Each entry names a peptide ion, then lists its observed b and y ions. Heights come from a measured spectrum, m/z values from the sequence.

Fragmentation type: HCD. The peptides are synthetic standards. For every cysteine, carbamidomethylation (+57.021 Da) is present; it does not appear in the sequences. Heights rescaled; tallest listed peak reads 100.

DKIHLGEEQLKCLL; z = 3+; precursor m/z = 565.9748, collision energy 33
-----
132.1019, int 100 y1
244.1292, int 19 b2
245.1860, int 25 y2
247.6397, int 9 b4²⁺
304.1818, int 9 b5²⁺
323.7014, int 2 y5²⁺
332.6925, int 11 b6²⁺
357.2133, int 15 b3
387.7307, int 1 y6²⁺
397.2138, int 24 b7²⁺
405.2166, int 17 y3
461.7351, int 26 b8²⁺
494.2722, int 61 b4
525.7643, int 32 b9²⁺
533.3116, int 34 y4
582.3064, int 14 b10²⁺
601.8261, int 1 y10²⁺
607.3562, int 22 b5
664.3777, int 5 b6
670.3556, int 6 y11²⁺
726.3692, int 34 b12²⁺
782.9113, int 19 b13²⁺
793.4203, int 11 b7
903.4968, int 4 y7
922.4629, int 10 b8
1032.5394, int 2 y8
1050.5215, int 10 b9
1089.5609, int 3 y9
1163.6055, int 8 b10
-----

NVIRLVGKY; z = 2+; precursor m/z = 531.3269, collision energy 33
-----
182.0812, int 37 y1
214.1186, int 42 b2
242.1555, int 2 b4²⁺
298.6976, int 1 b5²⁺
310.1761, int 22 y2
327.2027, int 4 b3
367.1976, int 24 y3
424.7713, int 9 y7²⁺
440.7900, int 4 b8²⁺
466.2660, int 10 y4
474.3055, int 9 y8²⁺
483.3038, int 22 b4
579.3501, int 7 y5
596.3879, int 25 b5
695.4563, int 95 b6
735.4512, int 36 y6
752.4777, int 82 b7
848.5353, int 100 y7
880.5727, int 54 b8
947.6036, int 7 y8
-----

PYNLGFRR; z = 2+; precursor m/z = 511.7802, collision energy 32
-----
175.1190, int 100 y1
261.1234, int 59 b2
324.7007, int 7 y5²⁺
331.2201, int 5 y2
375.1663, int 78 b3
381.7221, int 33 y6²⁺
424.7243, int 2 b7²⁺
463.2538, int 66 y7²⁺
478.2885, int 7 y3
488.2504, int 18 b4
535.3099, int 42 y4
545.2719, int 2 b5
648.3940, int 20 y5
692.3402, int 2 b6
762.4370, int 47 y6
848.4413, int 36 b7
925.5002, int 26 y7
-----

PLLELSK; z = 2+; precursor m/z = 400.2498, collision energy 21
-----
147.1128, int 9 y1
211.1441, int 40 b2
234.1448, int 7 y2
324.2282, int 5 b3
347.2289, int 8 y3
453.2708, int 8 b4
476.2715, int 10 y4
566.3548, int 4 b5
589.3555, int 100 y5
653.3868, int 3 b6
702.4396, int 50 y6
-----

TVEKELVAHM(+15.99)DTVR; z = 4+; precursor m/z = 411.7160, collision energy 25
-----
175.1190, int 6 y1
201.1234, int 43 b2
274.1874, int 1 y2
294.1554, int 5 b5²⁺
315.4921, int 2 y8³⁺
319.1523, int 2 y5²⁺
375.2350, int 11 y3
387.6818, int 29 y6²⁺
423.2003, int 76 y7²⁺
438.8993, int 20 y11³⁺
472.7346, int 62 y8²⁺
481.9135, int 100 y12³⁺
490.2620, int 16 y4
504.2797, int 2 b9²⁺
514.9363, int 97 y13³⁺
529.2766, int 35 y9²⁺
587.3035, int 8 b5
593.7979, int 56 y10²⁺
637.2974, int 25 y5
657.8453, int 26 y11²⁺
700.3876, int 8 b6
722.3666, int 9 y12²⁺
774.3563, int 7 y6
845.3934, int 7 y7
-----

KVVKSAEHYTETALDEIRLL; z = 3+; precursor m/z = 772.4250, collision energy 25
-----
132.1019, int 17 y1
228.1707, int 18 b2
401.2871, int 17 y3
440.2560, int 21 b8²⁺
514.3712, int 38 y4
521.7877, int 91 b9²⁺
572.3115, int 48 b10²⁺
636.8328, int 99 b11²⁺
643.4138, int 37 y5
687.3566, int 50 b12²⁺
722.8752, int 100 b13²⁺
758.4407, int 97 y6
779.4172, int 72 b14²⁺
787.4147, int 13 y13²⁺
836.9307, int 37 b15²⁺
871.5247, int 90 y7
879.5047, int 26 b8
901.4520, int 27 b16²⁺
930.9705, int 32 y16²⁺
942.5618, int 62 y8
995.0180, int 20 y17²⁺
1036.0446, int 23 b18²⁺
1043.6095, int 49 y9
1044.5522, int 73 y18²⁺
1094.0864, int 36 y19²⁺
1172.6521, int 19 y10
1273.6998, int 34 y11
-----

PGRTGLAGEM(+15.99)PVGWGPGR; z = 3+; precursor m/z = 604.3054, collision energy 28
-----
155.0815, int 1 b2
175.1190, int 2 y1
232.1404, int 1 y2
291.6715, int 1 b6²⁺
311.1826, int 3 b3
327.1901, int 3 b7²⁺
329.1932, int 5 y3
355.7008, int 2 b8²⁺
364.6956, int 1 y7²⁺
386.2146, int 23 y4
412.2303, int 3 b4
413.2219, int 30 y8²⁺
420.2221, int 35 b9²⁺
469.2518, int 1 b5
486.7396, int 11 y9²⁺
493.7398, int 69 b10²⁺
542.2662, int 6 b11²⁺
572.2939, int 15 y5
582.3358, int 9 b6
591.8004, int 8 b12²⁺
620.3112, int 4 b13²⁺
629.3154, int 84 y6
653.3729, int 18 b7
700.3430, int 1 y14²⁺
710.3944, int 10 b8
713.3508, int 1 b14²⁺
728.3839, int 16 y7
741.8616, int 2 b15²⁺
790.3879, int 1 b16²⁺
825.4366, int 100 y8
839.4370, int 35 b9
857.4281, int 1 y17²⁺
972.4720, int 3 y9
986.4724, int 28 b10
1158.5360, int 1 y11
1182.5936, int 1 b12
1239.6150, int 1 b13
-----

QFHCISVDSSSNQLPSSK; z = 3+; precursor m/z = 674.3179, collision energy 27
-----
147.1128, int 3 y1
234.1448, int 6 y2
321.1768, int 8 y3
343.6576, int 2 b5²⁺
387.1736, int 3 b6²⁺
387.2112, int 2 y7²⁺
418.2296, int 100 y4
494.2213, int 13 b8²⁺
531.3137, int 20 y5
537.7373, int 2 b9²⁺
573.2238, int 5 b4
659.3723, int 11 y6
681.7908, int 3 b12²⁺
686.3079, int 13 b5
745.8201, int 15 b13²⁺
773.4152, int 17 y7
802.3621, int 7 b14²⁺
860.4472, int 29 y8
872.4083, int 9 b7
947.4792, int 17 y9
987.4353, int 12 b8
1034.5112, int 10 y10
1074.4673, int 6 b9
1149.5382, int 15 y11
-----

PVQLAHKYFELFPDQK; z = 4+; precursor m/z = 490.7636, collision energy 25
-----
147.1128, int 3 y1
197.1284, int 7 b2
244.1292, int 21 y4²⁺
275.1714, int 12 y2
317.6634, int 8 y5²⁺
325.1870, int 4 b3
362.2028, int 2 b9³⁺
390.1983, int 6 y3
405.2170, int 2 b10³⁺
438.2711, int 2 b4
442.9117, int 18 b11³⁺
487.2511, int 100 y4
491.9345, int 20 b12³⁺
542.8005, int 2 b9²⁺
562.6277, int 3 b14³⁺
607.3218, int 16 b10²⁺
634.3195, int 13 y5
646.3671, int 3 b6
663.8639, int 37 b11²⁺
737.3981, int 7 b12²⁺
747.4036, int 4 y6
818.4301, int 2 y13²⁺
-----